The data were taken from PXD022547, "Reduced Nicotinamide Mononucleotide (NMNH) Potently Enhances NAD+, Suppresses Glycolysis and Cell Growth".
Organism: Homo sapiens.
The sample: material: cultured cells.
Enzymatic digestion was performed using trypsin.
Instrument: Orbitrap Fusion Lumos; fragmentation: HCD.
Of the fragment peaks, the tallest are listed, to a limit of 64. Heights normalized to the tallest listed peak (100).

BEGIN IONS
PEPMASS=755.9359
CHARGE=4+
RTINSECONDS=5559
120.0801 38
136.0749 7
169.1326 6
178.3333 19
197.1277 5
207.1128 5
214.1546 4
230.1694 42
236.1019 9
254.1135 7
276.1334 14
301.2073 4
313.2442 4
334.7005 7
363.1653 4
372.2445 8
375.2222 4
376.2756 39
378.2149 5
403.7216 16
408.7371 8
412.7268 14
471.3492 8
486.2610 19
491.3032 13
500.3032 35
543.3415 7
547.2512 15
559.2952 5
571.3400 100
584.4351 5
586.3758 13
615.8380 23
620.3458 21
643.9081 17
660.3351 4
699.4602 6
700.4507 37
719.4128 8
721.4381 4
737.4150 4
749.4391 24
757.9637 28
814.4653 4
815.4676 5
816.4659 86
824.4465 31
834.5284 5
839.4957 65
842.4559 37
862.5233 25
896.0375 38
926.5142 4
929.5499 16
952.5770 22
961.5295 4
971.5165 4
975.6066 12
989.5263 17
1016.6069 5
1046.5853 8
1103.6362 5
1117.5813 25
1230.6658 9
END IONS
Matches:
- [+229.1629]-AAQAPSSFQLLYDLK[+229.1629]LPVEDK[+229.1629] (confidence 0.99)
Modified residues: a TMT 6/10/11-plex tag on the N-terminus, a TMT 6/10/11-plex tag on K15 and a TMT 6/10/11-plex tag on K21 | Calculated mass: 3019.7203 Da | Precursor error: -1.9 ppm | Intensity explained: 81% | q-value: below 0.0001 | Observed mass: 3019.714 Da | Residues the ladder does not order: P5-S7
Assigned peaks:
571.34	b4
816.47	y5
839.50	y10++
230.17	cleaved tag
376.28	y1
120.08	immonium F
896.04	y11++
842.46	b7
700.45	y8++
500.30	b3
824.45	b7-H2O
757.96	y9++
1117.58	b9
749.44	int(YDLK[+229.1629])
952.58	y12++
620.35	y3
643.91	y7++
989.53	b8
929.55	y6
547.25	int(PSSFQ)
276.13	int(FQ)
586.38	int(DLK[+229.1629])
491.30	y2
1230.67	b10
471.35	int(LK[+229.1629])
719.41	y4
372.24	b2
408.74	y5++
136.07	immonium Y
543.34	a4
699.46	int(DLK[+229.1629]L)
169.13	int(PV-CO)
197.13	int(PV)
584.44	int(LK[+229.1629]L)
1016.61	y13++
737.42	b6-H2O
363.17	int(SFQ)
814.47	a7
660.34	int(PSSFQL)
961.53	a8
301.21	b1
971.52	b8-H2O